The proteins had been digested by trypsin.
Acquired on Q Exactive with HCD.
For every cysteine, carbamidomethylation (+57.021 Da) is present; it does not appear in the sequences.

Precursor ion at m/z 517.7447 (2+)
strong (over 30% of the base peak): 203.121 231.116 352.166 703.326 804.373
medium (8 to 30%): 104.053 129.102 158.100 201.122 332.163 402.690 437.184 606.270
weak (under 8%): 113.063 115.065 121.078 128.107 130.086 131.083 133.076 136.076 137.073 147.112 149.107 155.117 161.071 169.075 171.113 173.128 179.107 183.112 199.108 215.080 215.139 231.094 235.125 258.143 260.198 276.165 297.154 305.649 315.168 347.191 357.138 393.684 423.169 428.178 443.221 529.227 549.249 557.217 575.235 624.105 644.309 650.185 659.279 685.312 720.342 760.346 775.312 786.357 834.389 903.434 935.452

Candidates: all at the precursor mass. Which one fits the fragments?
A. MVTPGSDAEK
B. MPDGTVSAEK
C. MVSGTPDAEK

A.

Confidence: very strong, 99%
Peak labels:
- 104.053: Imm-M
- 129.102: y1-H2O
- 130.086: y1-NH3
- 147.112: y1
- 171.113: internal-TP-CO
- 173.128: internal-VT-CO
- 183.112: internal-VT-H2O
- 199.108: internal-TP
- 201.122: internal-VT
- 203.121: a2
- 231.116: b2
- 258.143: y2-H2O
- 332.163: b3
- 347.191: y3
- 352.166: y7^2
- 357.138: internal-PGSD
- 393.684: y8-H2O^2
- 402.690: y8^2
- 428.178: internal-PGSDA
- 443.221: y9-H2O^2
- 549.249: y5
- 557.217: internal-PGSDAE
- 606.270: y6
- 685.312: y7-H2O
- 703.326: y7
- 786.357: y8-H2O
- 804.373: y8
- 903.434: y9